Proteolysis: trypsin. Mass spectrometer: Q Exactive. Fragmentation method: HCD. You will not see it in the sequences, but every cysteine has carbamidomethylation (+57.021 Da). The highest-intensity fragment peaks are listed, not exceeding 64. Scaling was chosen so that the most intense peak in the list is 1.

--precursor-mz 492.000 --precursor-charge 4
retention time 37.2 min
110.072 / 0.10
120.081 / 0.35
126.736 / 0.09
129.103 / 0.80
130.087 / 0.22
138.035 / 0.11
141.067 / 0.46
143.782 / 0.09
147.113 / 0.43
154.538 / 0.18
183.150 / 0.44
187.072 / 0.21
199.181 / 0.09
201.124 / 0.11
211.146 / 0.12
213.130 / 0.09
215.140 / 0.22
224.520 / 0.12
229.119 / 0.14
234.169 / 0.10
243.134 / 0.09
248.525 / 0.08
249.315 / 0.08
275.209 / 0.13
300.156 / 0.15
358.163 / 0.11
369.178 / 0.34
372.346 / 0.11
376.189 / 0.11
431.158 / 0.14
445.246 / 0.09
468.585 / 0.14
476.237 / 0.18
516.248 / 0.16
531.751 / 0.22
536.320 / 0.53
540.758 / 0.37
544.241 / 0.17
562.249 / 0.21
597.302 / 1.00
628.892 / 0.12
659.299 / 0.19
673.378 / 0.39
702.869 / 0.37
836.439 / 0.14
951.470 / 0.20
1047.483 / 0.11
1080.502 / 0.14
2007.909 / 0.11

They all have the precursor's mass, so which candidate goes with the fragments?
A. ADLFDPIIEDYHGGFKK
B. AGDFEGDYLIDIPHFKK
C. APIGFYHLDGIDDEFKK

ADLFDPIIEDYHGGFKK, choice A. Matched fragment ions of the b and y series: 15 for A, 2 for B and 4 for C.

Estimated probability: 0.99
Fragment ions:
110.072: immonium H
120.081: immonium F
129.103: y1-H2O
130.087: y1-NH3
147.113: y1
183.150: int. PI-CO
187.072: b2
201.124: int. DL-CO
211.146: int. PI
215.140: int. IE-CO
229.119: int. DL
243.134: int. IE
275.209: y2
300.156: b3
358.163: int. IED
376.189: int. DLF
468.585: y12³⁺
476.237: y8²⁺
531.751: y9-H2O²⁺
536.320: y5
540.758: y9²⁺
544.241: b5-H2O
562.249: b5
597.302: y10²⁺
659.299: b6
673.378: y6
836.439: y7
951.470: y8
1080.502: y9